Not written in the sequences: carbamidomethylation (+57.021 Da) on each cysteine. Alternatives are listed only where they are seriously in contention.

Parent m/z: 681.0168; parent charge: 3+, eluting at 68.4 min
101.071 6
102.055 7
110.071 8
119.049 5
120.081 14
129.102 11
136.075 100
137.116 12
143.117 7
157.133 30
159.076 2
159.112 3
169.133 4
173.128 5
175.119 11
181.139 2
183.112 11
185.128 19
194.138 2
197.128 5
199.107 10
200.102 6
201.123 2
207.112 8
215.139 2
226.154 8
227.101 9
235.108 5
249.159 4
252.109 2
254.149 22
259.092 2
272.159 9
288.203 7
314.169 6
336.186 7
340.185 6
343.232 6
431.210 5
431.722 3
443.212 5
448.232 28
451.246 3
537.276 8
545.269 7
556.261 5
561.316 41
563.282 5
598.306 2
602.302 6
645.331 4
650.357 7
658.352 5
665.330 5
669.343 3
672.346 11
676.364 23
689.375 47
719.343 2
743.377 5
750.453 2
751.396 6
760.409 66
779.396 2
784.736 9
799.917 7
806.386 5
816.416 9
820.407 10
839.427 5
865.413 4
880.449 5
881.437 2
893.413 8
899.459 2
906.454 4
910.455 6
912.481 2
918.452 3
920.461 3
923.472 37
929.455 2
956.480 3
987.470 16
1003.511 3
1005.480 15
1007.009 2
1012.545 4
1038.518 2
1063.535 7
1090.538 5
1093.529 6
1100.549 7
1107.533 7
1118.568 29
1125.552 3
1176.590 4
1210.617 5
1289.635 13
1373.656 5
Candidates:
  ALEEPKYSSLYAQLCLR (0.99)
Chemical formula: C91H145N23O28S | Theoretical neutral mass: 2040.0350 Da | Explained intensity: 65% | Source protein: Eukaryotic translation initiation factor 4 gamma 2 (EIF4G2, P78344) | Species: Homo sapiens | Neutral mass: 2040.029 Da | Order not fixed by the main ion series: A1-L2, K6-Y7
Ion assignments: 101.071: immonium Q; 102.055: immonium E; 136.075: immonium Y; 157.133: a2; 173.128: internal-SL-CO; 175.119: y1; 183.112: internal-SL-H2O; 185.128: b2; 199.107: internal-EP-CO; 200.102: internal-AQ; 201.123: internal-SL; 207.112: internal-YA-CO; 226.154: internal-PK; 227.101: internal-EP; 235.108: internal-YA; 259.092: internal-EE; 288.203: y2; 314.169: b3; 431.210: y3-NH3; 443.212: b4; 448.232: y3; 561.316: y4; 563.282: internal-PKYSS; 672.346: y5-NH3; 676.364: internal-PKYSSL; 689.375: y5; 743.377: y6-NH3; 751.396: y12(2+); 760.409: y6; 799.917: y13(2+); 906.454: y7-NH3; 918.452: b8; 923.472: y7; 987.470: b9-H2O; 1005.480: b9; 1100.549: b10-H2O; 1118.568: b10; 1210.617: y10

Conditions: Sample from Homo sapiens. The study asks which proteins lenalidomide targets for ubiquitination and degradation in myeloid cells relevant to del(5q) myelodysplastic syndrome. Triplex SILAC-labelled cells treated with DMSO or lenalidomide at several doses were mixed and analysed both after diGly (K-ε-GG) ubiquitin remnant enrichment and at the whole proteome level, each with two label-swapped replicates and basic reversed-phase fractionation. Sample details: extract: whole proteome; method: triplex SILAC (light/medium/heavy), basic reversed-phase fractionation, Q Exactive; silac mix: light lenalidomide 1 uM, medium lenalidomide 10 uM, heavy DMSO; fraction: 16. Digestion of the proteins employed trypsin. Fragmentation mode: HCD.